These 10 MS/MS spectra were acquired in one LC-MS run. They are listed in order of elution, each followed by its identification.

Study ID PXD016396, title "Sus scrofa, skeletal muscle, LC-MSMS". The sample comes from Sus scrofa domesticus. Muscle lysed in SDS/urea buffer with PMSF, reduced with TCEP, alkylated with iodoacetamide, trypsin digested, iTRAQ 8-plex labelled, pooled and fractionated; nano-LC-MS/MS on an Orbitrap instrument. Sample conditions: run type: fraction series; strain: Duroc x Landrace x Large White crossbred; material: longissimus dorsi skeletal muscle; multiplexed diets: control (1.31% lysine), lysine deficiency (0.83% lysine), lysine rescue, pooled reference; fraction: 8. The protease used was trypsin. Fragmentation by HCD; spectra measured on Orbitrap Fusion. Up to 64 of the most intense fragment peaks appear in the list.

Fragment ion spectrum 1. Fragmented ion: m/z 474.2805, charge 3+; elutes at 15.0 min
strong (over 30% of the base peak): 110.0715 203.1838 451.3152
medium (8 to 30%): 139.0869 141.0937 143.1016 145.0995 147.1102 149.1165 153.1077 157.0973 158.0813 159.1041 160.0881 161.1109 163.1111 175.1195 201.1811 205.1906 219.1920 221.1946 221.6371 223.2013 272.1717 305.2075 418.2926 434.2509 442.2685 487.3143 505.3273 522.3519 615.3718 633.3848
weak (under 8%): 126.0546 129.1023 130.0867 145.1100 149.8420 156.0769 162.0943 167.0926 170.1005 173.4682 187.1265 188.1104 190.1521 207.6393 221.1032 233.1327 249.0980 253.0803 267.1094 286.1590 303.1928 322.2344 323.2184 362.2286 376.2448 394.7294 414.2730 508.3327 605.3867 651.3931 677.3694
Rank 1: (+304.21)-ISQHEAK(+304.21), probability 0.99
Monoisotopic mass: 1419.8295 Da
Matched intensity: 28%
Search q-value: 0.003
Assigned peaks: 110.0715 imm H | 451.3152 y1 | 633.3848 b3 | 522.3519 y2 | 418.2926 b1 | 615.3718 b3-18 | 487.3143 b2-18 | 505.3273 b2 | 605.3867 a3 | 651.3931 y3 | 394.7294 y4^2

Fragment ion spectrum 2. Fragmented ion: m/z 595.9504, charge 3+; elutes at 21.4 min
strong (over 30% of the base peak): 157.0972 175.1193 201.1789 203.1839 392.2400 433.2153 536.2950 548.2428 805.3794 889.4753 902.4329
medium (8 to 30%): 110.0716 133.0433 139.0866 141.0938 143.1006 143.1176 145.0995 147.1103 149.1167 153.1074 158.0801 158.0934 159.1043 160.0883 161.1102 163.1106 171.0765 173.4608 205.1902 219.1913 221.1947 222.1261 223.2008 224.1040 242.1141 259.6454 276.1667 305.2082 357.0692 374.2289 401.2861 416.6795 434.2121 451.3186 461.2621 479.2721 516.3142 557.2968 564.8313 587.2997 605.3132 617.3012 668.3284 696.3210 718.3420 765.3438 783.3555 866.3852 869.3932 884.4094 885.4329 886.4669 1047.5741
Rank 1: (+304.21)-SSGC(+57.02)STPSGIDGGSGR, probability 0.99
Monoisotopic mass: 1784.8266 Da
Matched intensity: 45%
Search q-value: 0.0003
Assigned peaks: 433.2153 y5 | 902.4329 y10 | 175.1193 y1 | 805.3794 y9 | 548.2428 y6 | 536.2950 b3 | 392.2400 b1 | 718.3420 y8 | 305.2082 intact tag | 765.3438 b5-18 | 133.0433 imm C(cam) | 696.3210 b4 | 668.3284 a4 | 479.2721 b2 | 884.4094 b6 | 461.2621 b2-18 | 158.0934 y1-17 | 783.3555 b5 | 866.3852 b6-18 | 224.1040 int PSG-18 | 242.1141 int PSG | 160.0883 y3^2

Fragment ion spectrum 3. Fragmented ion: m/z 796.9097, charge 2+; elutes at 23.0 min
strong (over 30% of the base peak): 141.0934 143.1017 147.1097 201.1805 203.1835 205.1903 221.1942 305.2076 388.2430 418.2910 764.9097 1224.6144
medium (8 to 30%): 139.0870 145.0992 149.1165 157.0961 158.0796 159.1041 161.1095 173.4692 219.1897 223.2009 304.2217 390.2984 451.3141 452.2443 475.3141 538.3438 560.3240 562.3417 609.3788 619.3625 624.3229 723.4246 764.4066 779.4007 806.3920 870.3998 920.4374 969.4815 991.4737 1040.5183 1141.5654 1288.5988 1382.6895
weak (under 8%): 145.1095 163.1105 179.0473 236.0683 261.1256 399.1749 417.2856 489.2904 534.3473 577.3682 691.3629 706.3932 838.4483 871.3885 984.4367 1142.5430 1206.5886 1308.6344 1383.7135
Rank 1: (+304.21)-M(+15.99)TAMDNASK(+304.21), probability 0.90
Monoisotopic mass: 1591.8159 Da
Matched intensity: 27%
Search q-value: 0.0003
Protein: ATP synthase subunit gamma (ATP5C1, A0A0B8RW24)
Assigned peaks: 764.9097 precursor-64^2 | 305.2076 intact tag | 451.3141 y1 | 452.2443 b1 | 806.3920 b5-64 | 723.4246 y4 | 920.4374 b6-64 | 538.3438 y2 | 1141.5654 y8 | 1040.5183 y7 | 624.3229 b3 | 560.3240 b3-64 | 991.4737 b7-64 | 969.4815 y6 | 870.3998 b5 | 609.3788 y3 | 691.3629 b4-64 | 838.4483 y5 | 984.4367 b6 | 489.2904 b2-64 | 706.3932 y4-17

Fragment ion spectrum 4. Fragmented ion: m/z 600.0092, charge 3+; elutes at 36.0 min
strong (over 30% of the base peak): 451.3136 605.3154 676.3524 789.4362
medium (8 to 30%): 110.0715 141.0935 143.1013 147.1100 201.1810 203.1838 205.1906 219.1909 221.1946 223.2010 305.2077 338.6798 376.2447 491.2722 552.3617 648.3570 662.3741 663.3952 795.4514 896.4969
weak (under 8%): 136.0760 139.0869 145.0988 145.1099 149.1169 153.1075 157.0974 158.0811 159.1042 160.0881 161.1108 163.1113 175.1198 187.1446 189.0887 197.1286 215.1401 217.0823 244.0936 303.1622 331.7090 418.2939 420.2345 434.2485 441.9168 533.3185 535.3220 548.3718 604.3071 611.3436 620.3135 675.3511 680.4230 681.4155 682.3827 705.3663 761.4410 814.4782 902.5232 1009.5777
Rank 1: (+304.21)-ADNAILTDQTK(+304.21), probability 0.99
Monoisotopic mass: 1797.0094 Da
Matched intensity: 55%
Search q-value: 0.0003
Assigned peaks: 676.3524 b4 | 605.3154 b3 | 451.3136 y1 | 789.4362 b5 | 552.3617 y2 | 491.2722 b2 | 648.3570 a4 | 376.2447 b1 | 663.3952 y3-17 | 896.4969 y5 | 795.4514 y4 | 761.4410 a5 | 902.5232 b6 | 680.4230 y3 | 217.0823 int TD | 331.7090 y3-18^2 | 1009.5777 y6 | 244.0936 int DQ

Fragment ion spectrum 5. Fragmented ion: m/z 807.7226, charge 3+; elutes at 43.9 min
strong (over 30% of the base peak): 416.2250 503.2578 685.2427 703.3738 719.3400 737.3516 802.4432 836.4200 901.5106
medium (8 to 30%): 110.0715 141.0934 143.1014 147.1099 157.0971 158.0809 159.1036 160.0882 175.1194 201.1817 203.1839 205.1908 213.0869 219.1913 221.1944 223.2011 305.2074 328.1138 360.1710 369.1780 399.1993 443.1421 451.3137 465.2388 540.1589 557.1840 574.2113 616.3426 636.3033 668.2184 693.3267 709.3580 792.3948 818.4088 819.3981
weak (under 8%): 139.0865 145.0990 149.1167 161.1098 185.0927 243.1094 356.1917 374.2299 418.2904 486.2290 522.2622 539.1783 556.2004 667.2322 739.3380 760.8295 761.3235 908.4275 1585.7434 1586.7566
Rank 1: (+304.21)-C(+57.02)GNTVPDDDNQVVSLSPGSR, probability 0.99
Monoisotopic mass: 2420.1545 Da
Matched intensity: 67%
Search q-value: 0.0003
Assigned peaks: 836.4200 b5 | 802.4432 y8 | 703.3738 y7 | 737.3516 b4 | 416.2250 y4 | 503.2578 y5 | 719.3400 b4-18 | 685.2427 int PDDDNQ | 901.5106 y9 | 399.1993 y4-17 | 443.1421 int PDDD | 636.3033 b3 | 818.4088 b5-18 | 557.1840 int PDDDN | 465.2388 b1 | 616.3426 y6 | 175.1194 y1 | 328.1138 int PDD | 819.3981 b5-17 | 709.3580 a4 | 213.0869 int PD | 157.0971 int SP-28 | 160.0882 y3^2 | 1586.7566 y15 13C | 522.2622 b2 | 243.1094 int NQ | 1585.7434 y15 | 185.0927 int SP | 486.2290 y5-17

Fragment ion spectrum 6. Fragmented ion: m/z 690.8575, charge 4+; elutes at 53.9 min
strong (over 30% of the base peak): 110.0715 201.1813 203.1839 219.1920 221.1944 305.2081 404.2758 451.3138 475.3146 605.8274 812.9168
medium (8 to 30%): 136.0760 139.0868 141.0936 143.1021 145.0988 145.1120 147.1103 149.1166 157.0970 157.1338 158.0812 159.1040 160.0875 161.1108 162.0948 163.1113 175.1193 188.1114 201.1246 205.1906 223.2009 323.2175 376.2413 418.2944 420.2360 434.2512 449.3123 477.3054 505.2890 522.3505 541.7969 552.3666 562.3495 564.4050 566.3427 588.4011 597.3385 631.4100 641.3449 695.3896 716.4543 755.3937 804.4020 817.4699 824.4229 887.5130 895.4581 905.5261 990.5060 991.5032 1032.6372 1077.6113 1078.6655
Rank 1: (+304.21)-ALQEAHQQALDDLQAEEDK(+304.21), probability 0.99
Monoisotopic mass: 2759.4187 Da
Matched intensity: 26%
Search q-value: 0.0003
Assigned peaks: 451.3138 y1 | 812.9168 b12^2 | 110.0715 imm H | 605.8274 b8^2 | 641.3449 b9^2 | 541.7969 b7^2 | 695.3896 y3 | 566.3427 y2 | 755.3937 b11^2 | 895.4581 y5 | 817.4699 b5 | 824.4229 y4 | 804.4020 b12-17^2

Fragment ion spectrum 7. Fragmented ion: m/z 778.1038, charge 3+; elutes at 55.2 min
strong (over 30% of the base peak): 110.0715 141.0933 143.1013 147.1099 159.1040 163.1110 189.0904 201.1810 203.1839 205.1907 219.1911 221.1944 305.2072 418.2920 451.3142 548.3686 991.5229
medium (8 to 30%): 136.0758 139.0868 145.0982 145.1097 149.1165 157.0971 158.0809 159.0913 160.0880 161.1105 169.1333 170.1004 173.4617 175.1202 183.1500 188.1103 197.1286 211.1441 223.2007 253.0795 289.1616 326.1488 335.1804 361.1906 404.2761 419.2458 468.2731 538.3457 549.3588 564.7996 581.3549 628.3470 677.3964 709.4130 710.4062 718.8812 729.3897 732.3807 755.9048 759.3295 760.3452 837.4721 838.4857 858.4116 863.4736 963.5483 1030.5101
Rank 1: (+304.21)-IMQWQHLQVENGLK(+304.21), probability 0.90
Monoisotopic mass: 2331.2983 Da
Matched intensity: 18%
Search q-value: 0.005
Assigned peaks: 451.3142 y1 | 110.0715 imm H | 418.2920 b1 | 991.5229 b5 | 677.3964 b3 | 863.4736 b4 | 564.7996 b6^2 | 159.0913 imm W

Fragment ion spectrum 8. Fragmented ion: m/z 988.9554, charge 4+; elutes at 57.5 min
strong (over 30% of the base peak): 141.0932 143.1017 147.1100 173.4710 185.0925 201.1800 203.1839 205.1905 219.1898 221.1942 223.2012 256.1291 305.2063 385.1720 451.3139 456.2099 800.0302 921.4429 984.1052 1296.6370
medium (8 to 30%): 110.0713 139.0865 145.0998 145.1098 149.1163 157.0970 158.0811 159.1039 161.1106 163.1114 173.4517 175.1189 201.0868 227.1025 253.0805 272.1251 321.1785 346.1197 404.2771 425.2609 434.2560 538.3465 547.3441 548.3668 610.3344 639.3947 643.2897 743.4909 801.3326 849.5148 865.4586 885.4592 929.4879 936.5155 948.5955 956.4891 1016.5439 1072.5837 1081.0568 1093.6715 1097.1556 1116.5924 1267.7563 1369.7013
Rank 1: (+42.01)-AAAEAANC(+57.02)IM(+15.99)EVSC(+57.02)GQAESSEK(+304.21)PNAEDMTSK(+304.21), probability 0.90
Monoisotopic mass: 3951.8056 Da
Matched intensity: 31%
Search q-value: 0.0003
Assigned peaks: 451.3139 y1 | 185.0925 b2 | 256.1291 b3 | 385.1720 b4 | 456.2099 b5 | 1296.6370 y9 | 272.1251 int AAE | 157.0970 a2 | 538.3465 y2 | 1016.5439 y13^2 | 639.3947 y3 | 801.3326 b8 | 1081.0568 y14^2 | 346.1197 int ANC(+57.02) | 885.4592 y5 | 929.4879 y11^2

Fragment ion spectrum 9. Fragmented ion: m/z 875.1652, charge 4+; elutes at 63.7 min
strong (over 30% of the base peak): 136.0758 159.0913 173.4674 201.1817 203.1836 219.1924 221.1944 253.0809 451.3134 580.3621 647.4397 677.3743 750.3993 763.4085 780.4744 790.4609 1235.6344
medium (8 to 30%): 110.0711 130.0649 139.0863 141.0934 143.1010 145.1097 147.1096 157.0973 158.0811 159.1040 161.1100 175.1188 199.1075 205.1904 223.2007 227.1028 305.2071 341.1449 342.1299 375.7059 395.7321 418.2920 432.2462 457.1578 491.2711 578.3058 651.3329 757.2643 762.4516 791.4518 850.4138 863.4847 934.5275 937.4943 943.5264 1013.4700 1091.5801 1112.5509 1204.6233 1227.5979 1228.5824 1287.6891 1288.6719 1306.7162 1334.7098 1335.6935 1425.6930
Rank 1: (+304.21)-ADSVIM(+15.99)SWDVPEDDGGGEITC(+57.02)YSIEK(+304.21), probability 0.90
Monoisotopic mass: 3496.6475 Da
Matched intensity: 32%
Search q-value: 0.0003
Assigned peaks: 451.3134 y1 | 677.3743 b4 | 790.4609 b5 | 159.0913 imm W | 580.3621 y2 | 136.0758 imm Y | 780.4744 y4 | 937.4943 b6 | 1204.6233 y7 | 491.2711 b2 | 457.1578 int PEDD | 578.3058 b3 | 943.5264 y5 | 342.1299 int PED | 1228.5824 y19-18^2 | 762.4516 y4-18

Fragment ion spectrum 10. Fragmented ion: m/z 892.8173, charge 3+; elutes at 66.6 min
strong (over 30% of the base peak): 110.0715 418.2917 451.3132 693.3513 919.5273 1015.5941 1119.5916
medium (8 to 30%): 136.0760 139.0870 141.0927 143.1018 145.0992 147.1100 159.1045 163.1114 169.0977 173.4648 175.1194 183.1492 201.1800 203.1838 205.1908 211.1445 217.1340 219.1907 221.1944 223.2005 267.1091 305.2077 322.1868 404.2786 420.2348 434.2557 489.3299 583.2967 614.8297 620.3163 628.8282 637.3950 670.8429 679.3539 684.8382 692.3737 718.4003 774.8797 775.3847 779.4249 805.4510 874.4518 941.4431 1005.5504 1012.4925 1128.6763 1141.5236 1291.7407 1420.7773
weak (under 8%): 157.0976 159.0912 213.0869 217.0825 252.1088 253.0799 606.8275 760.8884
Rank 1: (+304.21)-IANDSSLNHEYLPILGLAEFR, probability 0.99
Monoisotopic mass: 2675.4226 Da
Matched intensity: 51%
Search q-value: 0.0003
Assigned peaks: 1015.5941 y9 | 110.0715 imm H | 693.3513 b10^2 | 1119.5916 b8 | 418.2917 b1 | 1291.7407 y11 | 322.1868 y2 | 628.8282 b9^2 | 775.3847 b11^2 13C | 1128.6763 y10 | 774.8797 b11^2 | 175.1194 y1 | 718.4003 b4 | 692.3737 y6 | 1420.7773 y12 | 684.8382 b10-17^2 | 1005.5504 b7 | 267.1091 int HE | 211.1445 int LP | 183.1492 int LP-28 | 489.3299 b2 | 136.0760 imm Y | 874.4518 b6-18 | 779.4249 y13^2 | 620.3163 b9-17^2 | 252.1088 int NH